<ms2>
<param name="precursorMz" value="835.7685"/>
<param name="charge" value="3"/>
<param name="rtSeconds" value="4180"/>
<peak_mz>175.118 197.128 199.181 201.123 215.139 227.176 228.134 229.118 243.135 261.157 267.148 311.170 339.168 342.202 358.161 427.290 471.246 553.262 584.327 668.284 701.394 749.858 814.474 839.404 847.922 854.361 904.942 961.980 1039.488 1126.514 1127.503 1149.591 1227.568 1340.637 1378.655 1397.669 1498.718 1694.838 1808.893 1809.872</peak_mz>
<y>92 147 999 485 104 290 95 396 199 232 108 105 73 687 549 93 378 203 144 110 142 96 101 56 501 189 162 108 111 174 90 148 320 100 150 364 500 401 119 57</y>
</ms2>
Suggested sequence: IIDLEINPVTGLTSK(+57.02)WDYENK - 0.90
PTMs: carbamidomethylation on K15
Monoisotopic mass: 2504.2799 Da
Intensity explained: 88%
Bond coverage: 15 of 20
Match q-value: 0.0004
From protein: Cytochrome c oxidase subunit 4 (COX4, Q9VIQ8)
Protein positions: 158-178
Protein's organism: Drosophila melanogaster
Observed mass: 2504.284 Da
Stretches of unproven order: L4-E5, P8-V9, Y18-E19, N20-K21
Assigned peaks: y2 261.16; y4 553.26; y5 668.28; y6 854.36; y7 1039.49; y8 1126.51; y9 1227.57; y10 1340.64; y11 1397.67; y12 1498.72; y12++ 749.86; y14 1694.84; y14++ 847.92; y15 1808.89; y15++ 904.94; b2 227.18; b3 342.20; b5 584.33; y14-NH3++ 839.40; a2 199.18; internal PV 197.13; internal VT 201.12; internal LT 215.14; internal IN 228.13; internal ID 229.12; internal LE 243.14; internal NPV 311.17; internal DLE 358.16; internal IDLE 471.25

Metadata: The sample originates from Drosophila melanogaster. Digestion protease: trypsin. The measurements used Q Exactive HF as the mass spectrometer and HCD for fragmentation.